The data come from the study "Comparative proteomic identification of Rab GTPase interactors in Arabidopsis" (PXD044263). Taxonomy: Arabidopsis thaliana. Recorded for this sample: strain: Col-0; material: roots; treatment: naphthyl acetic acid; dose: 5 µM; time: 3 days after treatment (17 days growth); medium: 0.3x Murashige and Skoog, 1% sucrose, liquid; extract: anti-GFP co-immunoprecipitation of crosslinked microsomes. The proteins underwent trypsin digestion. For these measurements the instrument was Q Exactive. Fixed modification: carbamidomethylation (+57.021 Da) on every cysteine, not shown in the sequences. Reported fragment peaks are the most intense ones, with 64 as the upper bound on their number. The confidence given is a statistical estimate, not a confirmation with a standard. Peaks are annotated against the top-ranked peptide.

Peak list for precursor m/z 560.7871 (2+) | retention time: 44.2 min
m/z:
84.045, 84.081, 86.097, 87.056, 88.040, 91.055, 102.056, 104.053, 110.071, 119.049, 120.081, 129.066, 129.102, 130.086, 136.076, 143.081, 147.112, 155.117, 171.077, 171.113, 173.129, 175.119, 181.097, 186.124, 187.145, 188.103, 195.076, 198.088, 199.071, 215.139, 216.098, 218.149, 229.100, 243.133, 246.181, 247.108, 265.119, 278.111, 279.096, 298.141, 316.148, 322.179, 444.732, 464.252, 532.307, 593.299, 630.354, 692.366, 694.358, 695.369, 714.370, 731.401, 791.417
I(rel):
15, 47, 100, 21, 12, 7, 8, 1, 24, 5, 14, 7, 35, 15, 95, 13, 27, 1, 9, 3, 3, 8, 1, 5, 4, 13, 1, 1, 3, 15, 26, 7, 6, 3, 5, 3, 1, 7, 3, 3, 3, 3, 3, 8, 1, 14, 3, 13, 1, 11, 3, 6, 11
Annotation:
immonium E-H2O	84.05
immonium K-NH3	84.08
a1	87.06
immonium E	102.06
immonium M	104.05
y1-H2O	129.10
y1-NH3	130.09
y1	147.11
a2	188.10
b2-H2O	198.09
b2-NH3	199.07
b2	216.10
y2	246.18
int VES-H2O	298.14
int VES	316.15
y8-NH3(2+)	444.73
y4	464.25
y5	593.30
y6	692.37
Possible peptides:
1) NTNVVESMVK: high
Elemental formula: C46H81N13O17S
Intensity explained: 40%
Bonds covered: 6 of 9
Stretches of unproven order: N1-T2, N3-V4, S7-M8